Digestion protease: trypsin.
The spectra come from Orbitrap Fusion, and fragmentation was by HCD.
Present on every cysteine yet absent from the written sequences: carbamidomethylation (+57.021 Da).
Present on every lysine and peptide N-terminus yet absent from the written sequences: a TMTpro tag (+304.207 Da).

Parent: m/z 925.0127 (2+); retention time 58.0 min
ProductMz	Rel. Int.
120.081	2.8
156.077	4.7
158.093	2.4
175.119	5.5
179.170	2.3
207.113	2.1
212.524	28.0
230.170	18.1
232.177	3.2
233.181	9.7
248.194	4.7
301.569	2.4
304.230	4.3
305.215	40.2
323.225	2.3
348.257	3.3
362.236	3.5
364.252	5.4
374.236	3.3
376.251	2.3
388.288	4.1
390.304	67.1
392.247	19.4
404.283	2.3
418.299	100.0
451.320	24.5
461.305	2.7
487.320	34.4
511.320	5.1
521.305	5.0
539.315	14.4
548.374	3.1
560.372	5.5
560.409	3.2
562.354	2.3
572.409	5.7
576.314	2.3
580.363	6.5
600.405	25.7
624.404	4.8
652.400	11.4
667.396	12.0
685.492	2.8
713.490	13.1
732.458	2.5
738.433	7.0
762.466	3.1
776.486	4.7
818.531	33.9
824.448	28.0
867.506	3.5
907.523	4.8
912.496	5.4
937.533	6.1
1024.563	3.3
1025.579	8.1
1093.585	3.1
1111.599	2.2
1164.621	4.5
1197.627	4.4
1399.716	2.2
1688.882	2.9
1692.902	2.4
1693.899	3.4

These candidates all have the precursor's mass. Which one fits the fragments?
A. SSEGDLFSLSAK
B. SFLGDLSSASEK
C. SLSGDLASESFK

B fits best.

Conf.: confident, 99%
Fragment annotation: {"cleaved tag": 305.215, "b5": 824.448, "y1": 451.320, "b1": 392.247, "b2": 539.315, "y3": 667.396, "b3": 652.400, "y7": 1025.579, "y4": 738.433, "y2": 580.363, "b6": 937.533, "y6": 912.496, "a1": 364.252, "a2": 511.320, "b2-H2O": 521.305, "a3": 624.404, "b9-H2O": 1164.621, "y9": 1197.627, "b7": 1024.563, "b8-H2O": 1093.585, "imm(F)": 120.081, "y2-H2O": 562.354, "b8": 1111.599}